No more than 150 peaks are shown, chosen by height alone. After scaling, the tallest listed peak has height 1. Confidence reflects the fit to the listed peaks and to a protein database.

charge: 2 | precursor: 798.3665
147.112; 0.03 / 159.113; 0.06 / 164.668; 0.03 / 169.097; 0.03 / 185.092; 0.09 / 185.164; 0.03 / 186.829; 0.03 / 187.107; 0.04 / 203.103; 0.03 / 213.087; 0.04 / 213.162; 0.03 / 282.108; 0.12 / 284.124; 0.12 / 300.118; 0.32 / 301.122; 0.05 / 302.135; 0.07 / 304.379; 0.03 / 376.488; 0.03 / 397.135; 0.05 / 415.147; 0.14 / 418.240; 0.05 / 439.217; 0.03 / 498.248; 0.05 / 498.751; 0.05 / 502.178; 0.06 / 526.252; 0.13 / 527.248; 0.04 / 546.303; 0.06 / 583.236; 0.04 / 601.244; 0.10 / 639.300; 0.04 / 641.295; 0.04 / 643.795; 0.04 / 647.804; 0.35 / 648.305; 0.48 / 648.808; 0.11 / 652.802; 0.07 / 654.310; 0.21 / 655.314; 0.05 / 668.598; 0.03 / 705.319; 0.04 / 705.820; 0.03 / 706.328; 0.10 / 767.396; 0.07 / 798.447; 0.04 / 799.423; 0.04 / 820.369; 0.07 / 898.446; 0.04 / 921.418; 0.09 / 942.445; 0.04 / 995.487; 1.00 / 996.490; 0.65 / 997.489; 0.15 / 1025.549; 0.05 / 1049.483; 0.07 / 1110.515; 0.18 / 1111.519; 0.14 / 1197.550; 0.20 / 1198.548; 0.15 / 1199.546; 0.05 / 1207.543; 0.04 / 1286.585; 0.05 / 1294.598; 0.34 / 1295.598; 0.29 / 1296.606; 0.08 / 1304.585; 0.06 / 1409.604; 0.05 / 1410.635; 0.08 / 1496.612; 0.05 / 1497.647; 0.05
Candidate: VSDPSDPMIQSYEK
Assignment confidence: 0.99
Elemental formula: C68H106N16O26S
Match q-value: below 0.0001
Taxon: Ferrimicrobium acidiphilum
Order not shown by the fragments: V1-S2, Y12-E13
Peak identities: y1 +K 147.112; y3 +YE 439.217; y4 +S 526.252; y5 +Q 654.310; y6 +I 767.396; y7 +M 898.446; y8 +P 995.487; y8^2 498.248; y9 +D 1110.515; y10 +S 1197.550; y11 +P 1294.598; y11^2 647.804; y12^2 +D 705.319; b2 +VS 187.107; b3 +D 302.135; b6 +PSD 601.244; y11-NH3^2 639.300; b2-H2O 169.097; b3-H2O 284.124; b6-H2O 583.236; a2 159.113; PS internal 185.092; DP internal 213.087; SDP-H2O internal 282.108; SDP internal 300.118; DPSD internal 415.147; PSDPMI internal 641.295; SDP internal isotope 301.122; y8^2 isotope 498.751; y11^2 isotope 648.305; y11^2 2nd isotope 648.808; y5 isotope 655.314; y12^2 isotope 705.820; y8 isotope 996.490; y8 2nd isotope 997.489; y9 isotope 1111.519; y10 isotope 1198.548; y10 2nd isotope 1199.546; y11 isotope 1295.598; y11 2nd isotope 1296.606

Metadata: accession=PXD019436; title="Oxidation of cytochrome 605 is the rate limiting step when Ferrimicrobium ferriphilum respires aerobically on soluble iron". The sample analysed here came from Ferrimicrobium acidiphilum DSM 19497. Conditions of this sample: strain: DSM 19497; material: cells. Protease used: trypsin. Fragment spectra were generated by HCD and measured on Orbitrap Fusion.